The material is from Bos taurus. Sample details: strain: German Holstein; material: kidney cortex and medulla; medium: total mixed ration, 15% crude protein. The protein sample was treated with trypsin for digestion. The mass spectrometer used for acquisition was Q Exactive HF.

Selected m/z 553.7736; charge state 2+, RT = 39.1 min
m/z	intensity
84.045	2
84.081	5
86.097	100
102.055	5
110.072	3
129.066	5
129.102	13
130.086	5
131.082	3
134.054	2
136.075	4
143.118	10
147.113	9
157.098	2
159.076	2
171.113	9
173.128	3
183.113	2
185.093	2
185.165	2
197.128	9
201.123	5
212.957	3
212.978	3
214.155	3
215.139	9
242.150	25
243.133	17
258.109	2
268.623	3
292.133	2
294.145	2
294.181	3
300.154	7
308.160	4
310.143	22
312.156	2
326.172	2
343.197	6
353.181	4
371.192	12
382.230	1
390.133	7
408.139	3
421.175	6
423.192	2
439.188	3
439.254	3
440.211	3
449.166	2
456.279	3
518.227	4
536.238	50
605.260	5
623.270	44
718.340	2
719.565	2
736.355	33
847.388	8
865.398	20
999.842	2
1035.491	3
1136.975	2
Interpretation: AGLELSPEM[Dioxidation]K (90%)
Formula: C46H79N11O18S | Precursor error: +0.1 ppm | Backbone bonds with an ion: 8 of 9 | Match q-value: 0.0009 | From protein: Calbindin (CALB1, P04467) | Species: Bos taurus | Precursor neutral mass: 1105.533 Da | Residues the ladder does not order: A1-G2
Ions assigned:
84.045	2	imm E-H2O
84.081	5	imm K-NH3
86.097	100	imm L/I
102.055	5	imm E
110.072	3	none
129.066	5	b2
129.102	13	y1-H2O
130.086	5	y1-NH3
131.082	3	none
134.054	2	none
136.075	4	none
143.118	10	int. GL-CO
147.113	9	y1
157.098	2	int. SP-CO
159.076	2	none
171.113	9	int. GL
173.128	3	int. LS-CO
183.113	2	int. LS-H2O
185.093	2	int. SP
185.165	2	none
197.128	9	none
201.123	5	int. LS
212.957	3	none
212.978	3	none
214.155	3	a3
215.139	9	int. LE-CO
242.150	25	b3
243.133	17	int. LE
258.109	2	none
268.623	3	none
292.133	2	y2-H2O
294.145	2	none
294.181	3	none
300.154	7	int. GLE
308.160	4	none
310.143	22	y2
312.156	2	none
326.172	2	none
343.197	6	a4
353.181	4	b4-H2O
371.192	12	b4
382.230	1	none
390.133	7	int. PEM[Dioxidation]
408.139	3	none
421.175	6	y3-H2O
423.192	2	none
439.188	3	y3
439.254	3	none
440.211	3	none
449.166	2	none
456.279	3	none
518.227	4	y4-H2O
536.238	50	y4
605.260	5	y5-H2O
623.270	44	y5
718.340	2	y6-H2O
719.565	2	none
736.355	33	y6
847.388	8	y7-H2O
865.398	20	y7
999.842	2	none
1035.491	3	none
1136.975	2	none